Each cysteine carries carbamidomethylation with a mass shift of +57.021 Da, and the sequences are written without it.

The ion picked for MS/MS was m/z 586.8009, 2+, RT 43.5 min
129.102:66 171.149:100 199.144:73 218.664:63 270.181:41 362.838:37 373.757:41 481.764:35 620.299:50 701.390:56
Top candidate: VVAPWSAEDAK
Match confidence: highly likely, 90%
Mods: none
Chemical formula: C53H81N13O17
Theoretical neutral mass: 1171.5873 Da
Bond coverage: 3 of 10
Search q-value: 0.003
Species: Aspergillus fumigatus
Precursor neutral mass: 1171.587 Da
Order not shown by the fragments: P4-W5, S6-K11
Peak labels: {"y1-H2O+": 129.102, "a2+": 171.149, "b2+": 199.144, "b3+": 270.181, "y6+": 620.299}

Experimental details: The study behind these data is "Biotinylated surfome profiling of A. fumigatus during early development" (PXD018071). Sample from Aspergillus fumigatus CEA10. Experimental condition: strain: CEA10; extract: SDS buffer extract. Digested with trypsin. MS used: Q Exactive HF.